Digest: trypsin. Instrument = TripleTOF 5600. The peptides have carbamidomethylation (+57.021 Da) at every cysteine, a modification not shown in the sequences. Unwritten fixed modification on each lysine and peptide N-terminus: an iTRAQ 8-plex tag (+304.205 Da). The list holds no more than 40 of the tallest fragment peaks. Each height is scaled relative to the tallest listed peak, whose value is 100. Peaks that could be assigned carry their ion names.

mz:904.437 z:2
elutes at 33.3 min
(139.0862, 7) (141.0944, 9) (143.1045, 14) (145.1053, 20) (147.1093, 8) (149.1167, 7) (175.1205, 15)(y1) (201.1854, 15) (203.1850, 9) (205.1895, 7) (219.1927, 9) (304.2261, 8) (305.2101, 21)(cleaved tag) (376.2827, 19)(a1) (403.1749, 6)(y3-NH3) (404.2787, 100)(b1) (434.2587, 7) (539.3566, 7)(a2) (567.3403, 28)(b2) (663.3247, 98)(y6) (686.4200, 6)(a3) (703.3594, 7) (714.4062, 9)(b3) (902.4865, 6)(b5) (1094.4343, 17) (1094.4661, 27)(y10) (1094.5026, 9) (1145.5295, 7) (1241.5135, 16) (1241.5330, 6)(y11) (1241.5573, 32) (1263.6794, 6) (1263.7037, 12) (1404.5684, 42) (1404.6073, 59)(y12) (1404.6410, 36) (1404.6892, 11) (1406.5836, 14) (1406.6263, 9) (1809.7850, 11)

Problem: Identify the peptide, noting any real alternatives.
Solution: VYFGMQDGSVNMR
Confidence: 0.99

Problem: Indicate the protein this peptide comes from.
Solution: ribose-5-phosphate isomerase (RPIA, A0ABI7W082), residues 294 to 306.

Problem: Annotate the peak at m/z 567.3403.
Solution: The peak at m/z 567.3403 is b2: the first 2 residues (VY), charge 1+.

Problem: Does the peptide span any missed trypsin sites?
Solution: None were missed.

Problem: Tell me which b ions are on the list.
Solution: b1, b2, b3 and b5.